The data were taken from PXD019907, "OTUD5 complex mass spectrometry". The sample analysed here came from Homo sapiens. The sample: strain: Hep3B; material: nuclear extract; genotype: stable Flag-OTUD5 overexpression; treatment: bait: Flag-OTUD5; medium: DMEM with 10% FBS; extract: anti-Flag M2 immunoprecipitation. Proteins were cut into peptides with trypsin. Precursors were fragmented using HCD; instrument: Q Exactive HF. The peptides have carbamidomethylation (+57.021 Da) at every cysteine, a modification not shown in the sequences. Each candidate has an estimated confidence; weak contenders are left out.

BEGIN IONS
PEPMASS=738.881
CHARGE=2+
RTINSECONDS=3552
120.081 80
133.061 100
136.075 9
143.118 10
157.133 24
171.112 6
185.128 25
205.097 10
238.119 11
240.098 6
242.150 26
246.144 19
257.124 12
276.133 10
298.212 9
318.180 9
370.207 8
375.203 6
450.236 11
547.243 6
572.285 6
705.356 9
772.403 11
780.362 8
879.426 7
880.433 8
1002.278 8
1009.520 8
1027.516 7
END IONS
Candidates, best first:
- ALIQQMSPSAFGLN [0.90]
Intensity explained: 84% | Backbone bonds with an ion: 6 of 13 | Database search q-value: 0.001 | Protein match: OTU domain-containing protein 5 (OTUD5, Q96G74) | Position in protein: 521-534 | Organism: Homo sapiens | Order not fixed by the main ion series: A1-L2, Q4-S7, P8-A10, F11-G12
Labelled peaks:
120.081,immonium F
133.061,y1
143.118,internal GL-CO
157.133,a2
171.112,internal GL
185.128,b2
205.097,internal FG
242.150,internal IQ
246.144,y2
257.124,internal QQ
276.133,internal AFG
298.212,b3
318.180,internal FGL
370.207,internal IQQ
450.236,y4
705.356,y7
772.403,b7
1009.520,b10-H2O
1027.516,b10